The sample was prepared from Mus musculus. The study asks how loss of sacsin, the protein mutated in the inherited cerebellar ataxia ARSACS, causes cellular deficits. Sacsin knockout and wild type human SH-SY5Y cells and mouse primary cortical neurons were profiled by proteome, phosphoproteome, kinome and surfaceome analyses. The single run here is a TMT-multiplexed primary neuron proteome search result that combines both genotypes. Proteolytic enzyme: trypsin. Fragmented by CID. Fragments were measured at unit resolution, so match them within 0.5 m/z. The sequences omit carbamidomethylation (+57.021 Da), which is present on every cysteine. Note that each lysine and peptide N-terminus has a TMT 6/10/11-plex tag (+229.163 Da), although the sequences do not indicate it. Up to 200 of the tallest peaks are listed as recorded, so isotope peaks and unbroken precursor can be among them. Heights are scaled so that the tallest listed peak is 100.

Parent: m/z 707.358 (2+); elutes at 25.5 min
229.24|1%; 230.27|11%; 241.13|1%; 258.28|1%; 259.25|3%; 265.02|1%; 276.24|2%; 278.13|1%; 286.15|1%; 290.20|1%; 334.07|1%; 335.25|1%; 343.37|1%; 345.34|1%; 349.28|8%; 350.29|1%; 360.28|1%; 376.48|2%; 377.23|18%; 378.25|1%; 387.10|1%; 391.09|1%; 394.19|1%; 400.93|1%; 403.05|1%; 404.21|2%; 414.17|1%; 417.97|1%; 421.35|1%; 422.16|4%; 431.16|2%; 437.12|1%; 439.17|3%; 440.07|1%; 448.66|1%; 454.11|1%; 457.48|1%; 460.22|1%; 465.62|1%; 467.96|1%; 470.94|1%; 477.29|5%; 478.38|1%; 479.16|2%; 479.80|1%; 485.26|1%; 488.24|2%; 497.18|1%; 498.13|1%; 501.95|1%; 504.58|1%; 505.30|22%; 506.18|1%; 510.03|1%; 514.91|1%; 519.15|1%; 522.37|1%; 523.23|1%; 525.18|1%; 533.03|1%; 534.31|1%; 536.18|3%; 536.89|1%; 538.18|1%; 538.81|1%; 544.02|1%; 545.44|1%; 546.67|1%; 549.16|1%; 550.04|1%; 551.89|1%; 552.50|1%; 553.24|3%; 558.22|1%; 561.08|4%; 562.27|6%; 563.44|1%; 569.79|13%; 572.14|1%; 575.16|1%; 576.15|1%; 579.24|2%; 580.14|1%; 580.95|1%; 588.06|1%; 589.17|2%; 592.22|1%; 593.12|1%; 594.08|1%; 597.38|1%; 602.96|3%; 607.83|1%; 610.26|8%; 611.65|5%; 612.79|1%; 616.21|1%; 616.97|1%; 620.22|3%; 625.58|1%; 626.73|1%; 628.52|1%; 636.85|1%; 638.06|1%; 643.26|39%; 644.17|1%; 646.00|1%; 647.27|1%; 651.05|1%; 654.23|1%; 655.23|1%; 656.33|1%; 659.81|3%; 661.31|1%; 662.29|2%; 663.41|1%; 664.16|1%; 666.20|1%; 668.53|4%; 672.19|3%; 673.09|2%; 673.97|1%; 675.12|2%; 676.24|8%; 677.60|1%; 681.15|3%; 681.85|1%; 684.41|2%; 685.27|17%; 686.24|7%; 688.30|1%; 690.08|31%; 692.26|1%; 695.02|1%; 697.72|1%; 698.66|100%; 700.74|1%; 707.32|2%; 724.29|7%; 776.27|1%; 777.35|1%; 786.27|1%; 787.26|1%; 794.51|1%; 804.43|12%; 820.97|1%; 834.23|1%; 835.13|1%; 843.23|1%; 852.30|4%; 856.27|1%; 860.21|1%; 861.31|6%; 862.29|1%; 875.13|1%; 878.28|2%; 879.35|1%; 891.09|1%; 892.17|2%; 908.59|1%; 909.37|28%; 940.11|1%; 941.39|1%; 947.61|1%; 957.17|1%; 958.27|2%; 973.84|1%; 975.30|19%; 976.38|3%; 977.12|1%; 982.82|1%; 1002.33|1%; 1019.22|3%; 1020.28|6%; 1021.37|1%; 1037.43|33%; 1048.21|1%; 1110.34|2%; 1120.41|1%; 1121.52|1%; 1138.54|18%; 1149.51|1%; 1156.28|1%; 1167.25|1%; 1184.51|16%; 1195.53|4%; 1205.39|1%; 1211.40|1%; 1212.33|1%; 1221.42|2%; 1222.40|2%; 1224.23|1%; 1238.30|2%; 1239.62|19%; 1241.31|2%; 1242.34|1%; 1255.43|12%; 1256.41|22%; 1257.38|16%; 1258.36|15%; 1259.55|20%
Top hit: FQGQNGNYTR
Certainty: 99%
Elemental formula: C58[13C]4H93N18[15N]O19
Explained intensity: 47%
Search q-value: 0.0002
Taxon: Mus musculus
Measured neutral mass: 1412.701 Da
Labelled peaks:
349.28,a1
377.23,b1
378.25,b1 isotope
422.16,y3-NH3
439.17,y3
440.07,y3 isotope
477.29,a2
505.30,b2
506.18,b2 isotope
536.18,y4-NH3
553.24,y4
562.27,b3
563.44,b3 isotope
610.26,y5
662.29,a4
672.19,b4-H2O
698.66,prec-H2O++
724.29,y6
804.43,b5
852.30,y7
861.31,b6
862.29,b6 isotope
909.37,y8
975.30,b7
976.38,b7 isotope
1037.43,y9
1138.54,b8
1239.62,b9